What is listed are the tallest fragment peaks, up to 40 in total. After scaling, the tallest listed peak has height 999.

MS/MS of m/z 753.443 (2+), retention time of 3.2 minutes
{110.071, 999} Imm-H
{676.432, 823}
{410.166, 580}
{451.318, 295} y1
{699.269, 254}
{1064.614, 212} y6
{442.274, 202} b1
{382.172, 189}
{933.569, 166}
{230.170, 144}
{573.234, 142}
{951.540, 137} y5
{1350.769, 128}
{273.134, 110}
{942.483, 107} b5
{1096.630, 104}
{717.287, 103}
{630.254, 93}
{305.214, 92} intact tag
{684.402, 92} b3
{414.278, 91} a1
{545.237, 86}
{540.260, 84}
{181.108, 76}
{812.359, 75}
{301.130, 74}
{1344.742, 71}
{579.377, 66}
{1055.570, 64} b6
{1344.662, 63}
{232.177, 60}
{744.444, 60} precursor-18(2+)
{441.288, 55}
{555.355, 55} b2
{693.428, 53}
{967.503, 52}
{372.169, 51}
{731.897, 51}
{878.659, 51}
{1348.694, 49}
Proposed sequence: (+304.21)-HLEEELK(+304.21)
Match probability: 0.85
Next best: (+304.21)-HLEEEIK(+304.21) [0.05]
Modified residues: a TMTpro tag on the N-terminus and a TMTpro tag on K7
Calculated monoisotopic mass: 1504.8746 Da
Bonds covered: 5 of 6
Measured neutral mass: 1504.871 Da
Residues the ladder does not order: none

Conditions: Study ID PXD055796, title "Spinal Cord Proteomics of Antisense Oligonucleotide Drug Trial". Organism: Homo sapiens. Experimental condition: run type: fraction series; material: spinal cord tissue; extract: high-pH reversed-phase peptide fraction; fraction: 56. Enzyme used for proteolysis: trypsin. The fragmentation method was HCD, and the measurements were made on Orbitrap Astral.